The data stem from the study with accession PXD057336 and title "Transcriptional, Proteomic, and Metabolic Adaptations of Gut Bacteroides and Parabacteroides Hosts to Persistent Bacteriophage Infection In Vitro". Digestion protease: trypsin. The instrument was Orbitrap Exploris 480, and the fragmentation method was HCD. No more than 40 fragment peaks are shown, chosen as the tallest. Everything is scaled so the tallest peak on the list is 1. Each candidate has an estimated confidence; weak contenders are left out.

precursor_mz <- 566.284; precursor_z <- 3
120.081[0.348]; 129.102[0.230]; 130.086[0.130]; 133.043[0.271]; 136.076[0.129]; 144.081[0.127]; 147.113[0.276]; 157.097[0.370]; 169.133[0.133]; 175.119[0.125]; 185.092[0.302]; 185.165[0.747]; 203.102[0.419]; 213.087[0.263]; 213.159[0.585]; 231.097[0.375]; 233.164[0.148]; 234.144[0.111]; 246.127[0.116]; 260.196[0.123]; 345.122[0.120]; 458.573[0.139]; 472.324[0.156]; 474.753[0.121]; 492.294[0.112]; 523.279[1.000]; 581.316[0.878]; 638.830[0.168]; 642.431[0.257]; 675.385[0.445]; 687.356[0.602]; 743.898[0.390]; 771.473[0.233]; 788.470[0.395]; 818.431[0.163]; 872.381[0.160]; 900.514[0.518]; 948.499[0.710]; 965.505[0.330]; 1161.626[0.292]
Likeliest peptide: KFDPAFGGEQQGIFR 60%; else VIQDETETEYTQIK 10%
More than one sequence is compatible with the scan.
Precursor neutral mass: 1695.830 Da
Peak labels (first sequence):
120.081: Imm-F
175.119: y1
492.294: y4
Probable second peptide in the scan: SPC[+57.0215]INMGLLK, charge 2, m/z 566.80; its peaks: y1 147.113, b2 185.092, y2 260.196, b3 345.122, y6 675.385, y7 788.470, y8 948.499